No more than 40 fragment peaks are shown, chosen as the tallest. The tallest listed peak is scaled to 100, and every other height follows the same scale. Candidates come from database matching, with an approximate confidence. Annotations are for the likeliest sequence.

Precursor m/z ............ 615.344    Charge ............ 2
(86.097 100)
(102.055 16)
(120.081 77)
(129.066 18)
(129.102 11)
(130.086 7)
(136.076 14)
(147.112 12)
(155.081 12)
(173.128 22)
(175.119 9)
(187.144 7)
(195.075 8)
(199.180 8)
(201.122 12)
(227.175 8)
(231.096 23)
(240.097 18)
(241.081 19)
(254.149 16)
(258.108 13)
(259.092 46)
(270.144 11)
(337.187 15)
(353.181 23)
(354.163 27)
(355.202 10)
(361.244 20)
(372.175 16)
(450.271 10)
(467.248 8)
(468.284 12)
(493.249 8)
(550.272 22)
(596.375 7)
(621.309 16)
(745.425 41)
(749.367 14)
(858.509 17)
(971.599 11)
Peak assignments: 86.097: imm(L/I) | 259.092: b2 | 745.425: y7 | 354.163: b3-H2O | 231.096: a2 | 173.128: int. VT-CO | 361.244: y3 | 241.081: b2-H2O | 858.509: y8 | 372.175: b3 | 102.055: a1 | 254.149: int. PGV | 468.284: int. PGVTL | 201.122: int. VT | 155.081: int. PG | 147.112: y1 | 129.102: y1-H2O | 971.599: y9 | 227.175: int. LL | 199.180: int. LL-CO | 467.248: b4-H2O | 596.375: y6-H2O | 130.086: y1-NH3
What it could be:
* EQ[Deamidated]LLMPGVTLK (confidence 98%)
Calculated monoisotopic mass: 1228.6737 Da
Matched intensity: 62%
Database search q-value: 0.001
Neutral mass: 1228.673 Da
Stretches of unproven order: E1-Q2, M5-V8, T9-L10

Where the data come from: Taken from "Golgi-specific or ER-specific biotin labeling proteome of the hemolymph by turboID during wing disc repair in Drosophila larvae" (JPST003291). The sample comes from Drosophila melanogaster. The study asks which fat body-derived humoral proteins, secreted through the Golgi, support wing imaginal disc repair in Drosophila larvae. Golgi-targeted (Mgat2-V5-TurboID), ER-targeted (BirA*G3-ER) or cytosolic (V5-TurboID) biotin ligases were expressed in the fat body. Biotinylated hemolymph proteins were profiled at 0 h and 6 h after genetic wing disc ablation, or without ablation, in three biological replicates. Conditions of this sample: material: larval hemolymph; genotype: fat body Mgat2-V5-TurboID (Golgi-targeted); treatment: wing disc ablation. The digestion used trypsin. Spectra were recorded on Q Exactive using HCD fragmentation.